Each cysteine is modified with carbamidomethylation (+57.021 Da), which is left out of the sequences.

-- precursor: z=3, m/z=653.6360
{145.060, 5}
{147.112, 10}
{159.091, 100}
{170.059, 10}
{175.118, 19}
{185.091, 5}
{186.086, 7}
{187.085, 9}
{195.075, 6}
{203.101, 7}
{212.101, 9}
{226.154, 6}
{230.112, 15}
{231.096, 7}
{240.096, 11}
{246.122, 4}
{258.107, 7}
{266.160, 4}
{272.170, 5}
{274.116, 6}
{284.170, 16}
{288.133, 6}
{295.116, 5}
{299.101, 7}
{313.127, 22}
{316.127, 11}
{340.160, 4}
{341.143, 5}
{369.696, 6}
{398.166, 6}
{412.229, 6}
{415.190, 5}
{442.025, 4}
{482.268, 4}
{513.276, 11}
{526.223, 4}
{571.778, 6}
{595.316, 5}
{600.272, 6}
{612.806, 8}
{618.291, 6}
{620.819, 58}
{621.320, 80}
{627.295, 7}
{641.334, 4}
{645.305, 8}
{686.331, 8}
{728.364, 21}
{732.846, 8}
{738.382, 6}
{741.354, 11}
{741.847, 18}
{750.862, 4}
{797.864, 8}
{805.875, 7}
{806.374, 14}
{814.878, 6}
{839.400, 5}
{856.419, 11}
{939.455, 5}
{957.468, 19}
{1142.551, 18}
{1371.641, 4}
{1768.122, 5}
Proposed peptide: GSWEQTQGQTQSQTQHK (confidence 99%)
PTMs: none; Precursor mass error: -0.8 ppm; Backbone bonds with an ion: 12 of 16; Source protein: Ubiquitin associated protein 2-like (UBAP2L, A0A671VQJ6); Residues: 12-28; Taxon: Sparus aurata; Observed mass: 1957.886 Da
Fragment annotation:
y1 +K: 147.112
y2 +H: 284.170
y3 +Q: 412.229
y4 +T: 513.276
y5 +Q: 641.334
y6 +S: 728.364
y7 +Q: 856.419
y8 +T: 957.468
y10 +GQ: 1142.551
y10(2+): 571.778
y12 +TQ: 1371.641
y12(2+): 686.331
y14(2+) +EQ: 814.878
b2 +GS: 145.060
y2-H2O: 266.160
y7-NH3: 839.400
y8-H2O: 939.455
y11-NH3(2+): 627.295
y13-H2O(2+): 741.354
y13-NH3(2+): 741.847
y14-H2O(2+): 805.875
y14-NH3(2+): 806.374
b3-H2O: 313.127
int. QG: 186.086
int. QT-H2O: 212.101
int. QT: 230.112
int. EQ-H2O: 240.096
int. SW-CO: 246.122
int. EQ: 258.107
int. SW: 274.116
int. WE-CO: 288.133
int. WE: 316.127
int. QTQG: 415.190
W immonium: 159.091

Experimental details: Taxonomy: Sparus aurata. The proteins had been digested by trypsin. Spectra from Q Exactive.